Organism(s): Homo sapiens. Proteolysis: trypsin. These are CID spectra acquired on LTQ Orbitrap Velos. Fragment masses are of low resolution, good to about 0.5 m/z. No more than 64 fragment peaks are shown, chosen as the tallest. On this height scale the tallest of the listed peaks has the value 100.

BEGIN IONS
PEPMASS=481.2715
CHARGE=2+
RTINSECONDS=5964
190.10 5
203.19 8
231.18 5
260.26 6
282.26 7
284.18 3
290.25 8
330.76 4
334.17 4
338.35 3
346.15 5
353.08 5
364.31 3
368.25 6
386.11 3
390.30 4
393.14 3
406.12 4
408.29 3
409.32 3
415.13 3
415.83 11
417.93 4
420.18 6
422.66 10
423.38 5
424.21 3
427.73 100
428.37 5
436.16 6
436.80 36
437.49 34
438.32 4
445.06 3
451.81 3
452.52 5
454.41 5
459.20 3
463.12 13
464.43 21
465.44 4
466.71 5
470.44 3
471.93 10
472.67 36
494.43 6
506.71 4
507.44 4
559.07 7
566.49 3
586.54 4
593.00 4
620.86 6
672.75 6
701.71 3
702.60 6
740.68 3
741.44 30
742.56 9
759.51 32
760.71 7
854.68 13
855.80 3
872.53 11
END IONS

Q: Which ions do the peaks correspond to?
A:
mz,ion
472.67,precursor-H2O++
437.49,y4+
759.51,b7+
741.44,b7-H2O+
854.68,b8-H2O+
872.53,b8+
742.56,b7-H2O+ isotope
203.19,y2+
290.25,y3+
760.71,b7+ isotope
438.32,y4+ isotope
507.44,b5-H2O+
855.80,b8-H2O+ isotope

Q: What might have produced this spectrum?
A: NPVTIFSLA
Posterior probability: 0.98